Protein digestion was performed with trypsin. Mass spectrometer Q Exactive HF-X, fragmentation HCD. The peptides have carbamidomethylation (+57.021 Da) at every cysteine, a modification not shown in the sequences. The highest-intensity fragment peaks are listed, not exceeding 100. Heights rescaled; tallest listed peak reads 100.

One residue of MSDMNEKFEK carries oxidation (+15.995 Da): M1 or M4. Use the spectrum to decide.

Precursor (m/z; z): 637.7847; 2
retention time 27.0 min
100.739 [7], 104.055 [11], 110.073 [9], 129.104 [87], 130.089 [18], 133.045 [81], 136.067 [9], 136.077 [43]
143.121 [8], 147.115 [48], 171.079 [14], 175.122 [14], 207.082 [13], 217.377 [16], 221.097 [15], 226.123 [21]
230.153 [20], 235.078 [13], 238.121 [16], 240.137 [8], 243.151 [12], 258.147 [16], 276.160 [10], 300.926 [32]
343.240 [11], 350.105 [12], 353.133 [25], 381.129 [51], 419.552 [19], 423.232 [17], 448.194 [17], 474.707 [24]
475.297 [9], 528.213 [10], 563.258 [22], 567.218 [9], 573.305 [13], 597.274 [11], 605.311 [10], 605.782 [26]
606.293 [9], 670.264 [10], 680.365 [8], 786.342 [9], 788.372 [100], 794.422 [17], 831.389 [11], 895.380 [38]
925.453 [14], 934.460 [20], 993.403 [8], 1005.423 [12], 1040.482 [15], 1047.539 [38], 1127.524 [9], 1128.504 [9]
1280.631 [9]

What is seen for b2+ at 235.078, y7+ at 925.453 and y8+ at 1040.482 fits M1 and does not fit M4. M(ox)SDMNEKFEK, modified at M1.

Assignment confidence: 99%
Fragment assignments: 129.104 (y1-H2O+) | 147.115 (y1+) | 605.782 (parent-CH4SO++) | 130.089 (y1-NH3+) | 794.422 (y6+) | 423.232 (y3+) | 258.147 (y2-H2O+) | 1040.482 (y8+) | 171.079 (b2-CH4SO+) | 925.453 (y7+) | 235.078 (b2+) | 207.082 (a2+) | 350.105 (b3+) | 104.055 (M immonium) | 276.160 (y2+) | 1127.524 (y9+) | 680.365 (y5+)